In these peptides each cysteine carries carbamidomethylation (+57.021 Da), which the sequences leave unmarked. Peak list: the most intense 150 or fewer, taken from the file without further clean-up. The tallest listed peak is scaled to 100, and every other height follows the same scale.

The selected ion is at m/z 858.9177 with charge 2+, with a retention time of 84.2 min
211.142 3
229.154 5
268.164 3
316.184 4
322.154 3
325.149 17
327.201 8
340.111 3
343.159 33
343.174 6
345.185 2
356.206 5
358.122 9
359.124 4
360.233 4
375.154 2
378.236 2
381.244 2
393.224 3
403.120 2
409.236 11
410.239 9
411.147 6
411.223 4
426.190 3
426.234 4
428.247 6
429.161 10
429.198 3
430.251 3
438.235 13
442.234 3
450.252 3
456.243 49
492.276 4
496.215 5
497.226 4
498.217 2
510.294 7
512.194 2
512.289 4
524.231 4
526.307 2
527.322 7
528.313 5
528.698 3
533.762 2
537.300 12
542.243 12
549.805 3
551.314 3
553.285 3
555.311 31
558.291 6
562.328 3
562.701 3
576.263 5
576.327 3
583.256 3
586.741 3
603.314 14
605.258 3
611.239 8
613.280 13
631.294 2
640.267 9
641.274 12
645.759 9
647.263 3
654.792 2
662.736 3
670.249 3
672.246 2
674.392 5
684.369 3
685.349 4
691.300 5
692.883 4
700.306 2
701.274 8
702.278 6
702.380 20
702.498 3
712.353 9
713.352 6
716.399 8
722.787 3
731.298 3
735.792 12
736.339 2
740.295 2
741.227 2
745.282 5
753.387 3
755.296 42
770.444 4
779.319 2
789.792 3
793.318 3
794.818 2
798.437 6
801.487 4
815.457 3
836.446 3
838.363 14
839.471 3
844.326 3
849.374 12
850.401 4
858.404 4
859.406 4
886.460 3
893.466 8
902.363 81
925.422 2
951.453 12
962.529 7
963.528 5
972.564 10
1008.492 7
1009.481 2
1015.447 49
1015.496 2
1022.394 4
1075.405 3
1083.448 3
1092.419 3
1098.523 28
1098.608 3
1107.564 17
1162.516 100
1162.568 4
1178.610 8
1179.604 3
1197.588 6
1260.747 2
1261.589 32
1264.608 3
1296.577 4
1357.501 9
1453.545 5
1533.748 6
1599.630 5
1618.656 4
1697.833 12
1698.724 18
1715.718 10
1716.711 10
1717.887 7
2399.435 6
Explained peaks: 322.154 [y2]; 325.149 [b3-H2O]; 327.201 [internal VNL]; 343.159 [b3]; 345.185 [y3-CH4SO]; 428.247 [a4]; 438.235 [b4-H2O]; 456.243 [b4]; 496.215 [y4]; 537.300 [b5-H2O]; 555.311 [b5]; 631.294 [y11²⁺]; 640.267 [y6]; 684.369 [b6-H2O]; 685.349 [b6-NH3]; 691.300 [y7-CH4SO]; 702.380 [b6]; 736.339 [y13-NH3²⁺]; 755.296 [y7]; 798.437 [b7-NH3]; 815.457 [b7]; 838.363 [y8-CH4SO]; 850.401 [parent-NH3²⁺]; 902.363 [y8]; 951.453 [y9-CH4SO]; 962.529 [b8]; 963.528 [b8 iso1]; 1015.447 [y9]; 1098.523 [y10-CH4SO]; 1162.516 [y10]; 1197.588 [y11-CH4SO]; 1261.589 [y11]
Proposed sequence: EVNLVFLFDGSSSM[+15.9949]R
Match probability: 99%
PTMs: oxidation on M14 | Theoretical neutral mass: 1715.8189 Da | Mass error: +1.1 ppm | Matched intensity: 51% | Order not shown by the fragments: E1-N3, G10-S11, M14-R15

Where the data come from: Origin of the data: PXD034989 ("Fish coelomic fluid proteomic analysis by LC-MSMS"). The digest was prepared with trypsin. Instrument for these spectra: timsTOF Pro.